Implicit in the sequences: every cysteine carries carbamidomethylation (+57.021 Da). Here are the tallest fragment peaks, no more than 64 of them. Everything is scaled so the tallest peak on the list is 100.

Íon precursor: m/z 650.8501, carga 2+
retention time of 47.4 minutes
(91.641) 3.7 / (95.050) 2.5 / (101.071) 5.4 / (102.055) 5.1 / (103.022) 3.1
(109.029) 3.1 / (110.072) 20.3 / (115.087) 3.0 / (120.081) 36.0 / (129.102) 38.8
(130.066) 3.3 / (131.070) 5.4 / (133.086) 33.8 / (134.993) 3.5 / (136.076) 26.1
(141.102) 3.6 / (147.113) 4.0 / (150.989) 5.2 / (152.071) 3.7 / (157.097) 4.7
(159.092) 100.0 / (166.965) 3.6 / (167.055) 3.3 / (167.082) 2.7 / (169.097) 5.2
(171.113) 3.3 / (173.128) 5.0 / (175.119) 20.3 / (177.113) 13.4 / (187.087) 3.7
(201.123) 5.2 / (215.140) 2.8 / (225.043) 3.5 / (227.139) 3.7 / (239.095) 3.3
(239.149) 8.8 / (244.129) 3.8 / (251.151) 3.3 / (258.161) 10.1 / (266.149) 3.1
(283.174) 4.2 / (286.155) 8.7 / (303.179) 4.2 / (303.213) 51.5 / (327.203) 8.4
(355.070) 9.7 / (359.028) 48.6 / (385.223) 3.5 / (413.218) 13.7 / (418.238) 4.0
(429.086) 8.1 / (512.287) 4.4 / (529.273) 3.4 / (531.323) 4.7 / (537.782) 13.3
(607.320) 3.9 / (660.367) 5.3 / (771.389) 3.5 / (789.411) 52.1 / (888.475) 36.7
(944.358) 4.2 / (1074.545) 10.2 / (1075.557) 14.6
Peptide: [+27.9949]-VVWVEEIDKR
Conf.: tentative, 45%
Runners-up: [+27.9949]-VVWVEELDKR [tentative, 45%]
Fragment assignments for the first candidate:
* 102.055 = E immonium
* 159.092 = W immonium
* 175.119 = y1
* 227.139 = b2
* 244.129 = DK internal
* 258.161 = VW-CO internal
* 286.155 = VW internal
* 303.213 = y2
* 385.223 = a3
* 413.218 = b3
* 418.238 = y3
* 512.287 = b4
* 529.273 = y8-NH3++
* 531.323 = y4
* 537.782 = y8++
* 660.367 = y5
* 771.389 = y6-H2O
* 789.411 = y6
* 888.475 = y7
* 1074.545 = y8

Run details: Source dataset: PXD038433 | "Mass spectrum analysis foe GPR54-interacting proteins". Organism of origin: Mus musculus. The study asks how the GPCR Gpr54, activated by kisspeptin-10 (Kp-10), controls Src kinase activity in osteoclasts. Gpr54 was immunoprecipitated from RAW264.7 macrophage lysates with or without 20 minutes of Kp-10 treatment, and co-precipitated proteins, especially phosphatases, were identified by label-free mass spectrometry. The sample: strain: RAW264.7; material: macrophage cell line whole-cell lysate; time: 20 minutes; extract: anti-Gpr54 immunoprecipitation, on-bead tryptic digest. Proteins were cut into peptides with trypsin. The instrument was Q Exactive, and the fragmentation method was HCD.